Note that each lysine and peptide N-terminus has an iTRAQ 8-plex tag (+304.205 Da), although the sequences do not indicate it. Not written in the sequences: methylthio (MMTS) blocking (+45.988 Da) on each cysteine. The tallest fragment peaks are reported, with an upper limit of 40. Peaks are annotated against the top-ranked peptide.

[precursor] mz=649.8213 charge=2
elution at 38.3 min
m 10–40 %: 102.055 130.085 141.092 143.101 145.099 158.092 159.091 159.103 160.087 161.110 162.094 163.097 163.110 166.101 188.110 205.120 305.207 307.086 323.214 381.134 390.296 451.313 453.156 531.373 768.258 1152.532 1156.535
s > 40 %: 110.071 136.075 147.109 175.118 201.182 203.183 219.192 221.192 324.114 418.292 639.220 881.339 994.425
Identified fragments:
* 175.118 = y1 +R
* 324.114 = y2 +C
* 453.156 = y3 +E
* 639.220 = y5 +GE
* 768.258 = y6 +E
* 881.339 = y7 +L
* 418.292 = b1 +L
* 531.373 = b2 +L
* 158.092 = y1-NH3
* 307.086 = y2-NH3
* 390.296 = a1
* 102.055 = imm(E)
Putative peptide: LLEGEECR (confidence 0.99)
Formula: C46[13C]7H91N14[15N]O18S2; Error: -2.5 ppm; Intensity explained: 33%; Bonds covered: 6 of 7; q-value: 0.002; Measured neutral mass: 1297.628 Da; Order not shown by the fragments: G4-E5

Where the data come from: Sample organism: Trichinella pseudospiralis. ES proteins digested enzymatically, labelled with iTRAQ (113/117 USA, 114/118 AUS, 115/119 RUS), pooled and fractionated; LC-MS/MS on Q Exactive. Sample conditions: material: excretory-secretory products of muscle larvae; time: muscle larva stage; isolates mixed: USA, Australia, Russia (2 channels each). The peptides come from proteins digested with trypsin. Tandem mass spectra were obtained on Q Exactive.